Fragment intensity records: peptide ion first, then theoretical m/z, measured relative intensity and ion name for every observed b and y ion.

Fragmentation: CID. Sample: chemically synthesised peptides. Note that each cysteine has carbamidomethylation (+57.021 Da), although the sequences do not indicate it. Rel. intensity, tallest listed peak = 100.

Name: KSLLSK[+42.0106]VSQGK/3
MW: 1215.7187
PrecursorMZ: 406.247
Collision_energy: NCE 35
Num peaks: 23
204.134 7 y2
210.116 7 y4^2
216.134 2 b2
259.650 18 y5^2
329.218 3 b3
332.193 10 y3
344.703 16 y6^2
350.224 45 b6^2
388.219 31 y7^2
399.758 69 b7^2
419.225 100 y4
442.302 28 b4
443.274 12 b8^2
444.761 4 y8^2
501.303 4 y9^2
507.303 5 b9^2
518.293 87 y5
529.334 8 b5
535.814 5 b10^2
544.819 3 y10^2
688.399 2 y6
699.440 30 b6
798.508 5 b7

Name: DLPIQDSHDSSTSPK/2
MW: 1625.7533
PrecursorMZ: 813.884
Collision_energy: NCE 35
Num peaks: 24
244.166 1 y2
326.171 2 b3
331.198 1 y3
453.719 3 b8^2
554.749 2 b10^2
594.760 5 y11^2
606.309 5 y6
651.302 2 y12^2
682.341 4 b6
692.305 2 b13^2
699.828 100 y13^2
721.336 3 y7
756.370 21 y14^2
769.373 2 b7
858.395 3 y8
906.432 1 b8
945.427 9 y9
1021.458 3 b9
1060.454 10 y10
1188.513 6 y11
1296.570 1 b12
1301.597 2 y12
1383.602 2 b13
1398.650 3 y13

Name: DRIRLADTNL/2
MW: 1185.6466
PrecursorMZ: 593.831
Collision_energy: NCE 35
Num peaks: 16
272.135 2 b2
327.706 2 b5^2
363.224 24 b6^2
385.219 7 b3
420.738 100 b7^2
462.219 2 y4
471.262 6 b8^2
528.283 30 b9^2
533.257 2 y5
536.317 86 y9^2
541.320 4 b4
646.341 1 y6
725.442 1 b6
802.442 2 y7
840.469 2 b7
915.526 5 y8

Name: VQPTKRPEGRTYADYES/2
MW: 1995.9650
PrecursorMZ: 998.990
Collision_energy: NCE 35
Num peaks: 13
513.183 2 y4
584.220 1 y5
707.383 1 b12^2
710.431 3 b6
742.902 2 b13^2
786.376 2 y13^2
800.416 100 b14^2
881.947 3 b15^2
885.426 7 y15^2
936.526 14 b8
946.469 27 b16^2
1061.453 12 y9
1287.549 6 y11

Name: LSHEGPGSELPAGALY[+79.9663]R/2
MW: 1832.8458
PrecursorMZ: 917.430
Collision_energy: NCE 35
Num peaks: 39
338.182 7 b3
418.149 6 y2
447.701 2 b9^2
467.225 14 b4
504.243 1 b10^2
524.246 13 b5
531.233 15 y3
552.770 1 b11^2
588.288 1 b12^2
602.270 5 y4
607.284 3 y11^2
616.799 1 b13^2
652.318 1 b14^2
655.811 5 y12^2
659.291 18 y5
678.321 6 b7
684.321 2 y13^2
730.328 6 y6
748.843 6 y14^2
765.353 8 b8
817.372 87 y15^2
827.381 100 y7
830.374 2 b16^2
860.888 16 y16^2
894.395 29 b9
940.465 25 y8
1007.479 66 b10
1069.508 6 y9
1104.532 1 b11
1156.540 11 y10
1175.569 11 b12
1213.561 13 y11
1232.591 4 b13
1303.628 15 b14
1310.614 41 y12
1367.635 45 y13
1416.712 8 b15
1496.678 8 y14
1659.741 5 b16

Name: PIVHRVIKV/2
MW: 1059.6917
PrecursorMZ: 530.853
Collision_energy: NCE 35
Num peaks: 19
211.144 16 b2
246.181 15 y2
310.213 7 b3
351.724 6 b6^2
359.265 4 y3
376.250 4 y6^2
408.266 15 b7^2
425.785 27 y7^2
447.271 4 b4
458.334 7 y4
472.314 100 b8^2
482.327 7 y8^2
603.373 3 b5
614.435 9 y5
702.441 7 b6
751.494 23 y6
815.525 37 b7
850.562 24 y7
943.620 3 b8

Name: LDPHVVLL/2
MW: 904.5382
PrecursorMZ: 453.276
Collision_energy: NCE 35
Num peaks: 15
132.102 10 y1
229.118 40 b2
245.186 42 y2
331.187 4 b6^2
339.221 6 y6^2
344.254 5 y3
387.729 59 b7^2
396.734 8 y7^2
443.323 10 y4
463.230 3 b4
562.298 12 b5
661.367 70 b6
677.434 90 y6
774.451 100 b7
792.461 5 y7